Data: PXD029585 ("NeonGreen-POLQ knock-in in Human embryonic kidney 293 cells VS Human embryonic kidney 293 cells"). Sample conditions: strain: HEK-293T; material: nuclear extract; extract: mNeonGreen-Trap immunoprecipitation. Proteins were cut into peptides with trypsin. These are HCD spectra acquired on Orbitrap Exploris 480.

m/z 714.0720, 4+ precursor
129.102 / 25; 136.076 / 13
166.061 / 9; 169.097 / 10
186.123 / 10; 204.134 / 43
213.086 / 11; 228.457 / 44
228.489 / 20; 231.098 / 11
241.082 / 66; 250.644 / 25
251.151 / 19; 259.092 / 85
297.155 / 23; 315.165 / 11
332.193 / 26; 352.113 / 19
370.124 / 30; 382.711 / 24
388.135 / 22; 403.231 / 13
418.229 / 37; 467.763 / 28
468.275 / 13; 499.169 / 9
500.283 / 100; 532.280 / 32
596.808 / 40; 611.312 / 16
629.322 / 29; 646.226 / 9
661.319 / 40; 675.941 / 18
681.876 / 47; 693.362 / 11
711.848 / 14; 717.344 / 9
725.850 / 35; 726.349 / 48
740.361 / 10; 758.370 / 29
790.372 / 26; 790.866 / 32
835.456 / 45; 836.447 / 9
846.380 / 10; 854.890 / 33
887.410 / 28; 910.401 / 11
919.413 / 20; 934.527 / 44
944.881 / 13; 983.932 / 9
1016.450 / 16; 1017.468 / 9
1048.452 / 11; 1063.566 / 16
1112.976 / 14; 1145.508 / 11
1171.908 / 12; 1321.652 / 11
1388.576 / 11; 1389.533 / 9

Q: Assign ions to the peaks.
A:
| m/z | ion |
|---|---|
| 204.134 | y_2 +GK |
| 332.193 | y_3 +Q |
| 403.231 | y_4 +A |
| 500.283 | y_5 +P |
| 250.644 | y_5++ |
| 629.322 | y_6 +E |
| 315.165 | y_6++ |
| 758.370 | y_7 +E |
| 887.410 | y_8 +E |
| 1016.450 | y_9 +E |
| 1145.508 | y_10 +E |
| 382.711 | b_7++ |
| 835.456 | b_8 +A |
| 418.229 | b_8++ |
| 934.527 | b_9 +V |
| 467.763 | b_9++ |
| 1063.566 | b_10 +E |
| 532.280 | b_10++ |
| 596.808 | b_11++ +E |
| 1321.652 | b_12 +E |
| 661.319 | b_12++ |
| 725.850 | b_13++ +E |
| 790.372 | b_14++ +E |
| 854.890 | b_15++ +E |
| 919.413 | b_16++ +E |
| 983.932 | b_17++ +E |
| 1048.452 | b_18++ +E |
| 1112.976 | b_19++ +E |
| 129.102 | y_1-H2O |
| 186.123 | y_2-H2O |
| 611.312 | y_6-H2O |
| 740.361 | y_7-H2O |
| 717.344 | b_13-NH3++ |
| 846.380 | b_15-NH3++ |
| 910.401 | b_16-H2O++ |
| 169.097 | internal-PA |
| 231.098 | internal-EE-CO |
| 241.082 | internal-EE-H2O |
| 259.092 | internal-EE |
| 297.155 | internal-PAQ |
| 370.124 | internal-EEE-H2O |
| 388.135 | internal-EEE |
| 726.349 | b_13++ 13C |

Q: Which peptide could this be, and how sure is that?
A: HRALSQAAVEEEEEEEEEEEPAQGK
Probability correct: 99%

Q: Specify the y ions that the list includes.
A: y2, y3, y4, y5, y6, y7, y8, y9 and y10.

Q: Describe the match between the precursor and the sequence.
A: theoretical_mz=714.0719; error=+0.2 ppm.

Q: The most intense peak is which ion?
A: The annotation at m/z 500.283 is y_5, which stands for the last 5 residues (PAQGK), charge 1+.

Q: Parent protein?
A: RRP12-like protein (RRP12, Q5JTH9), residues 1045 to 1069.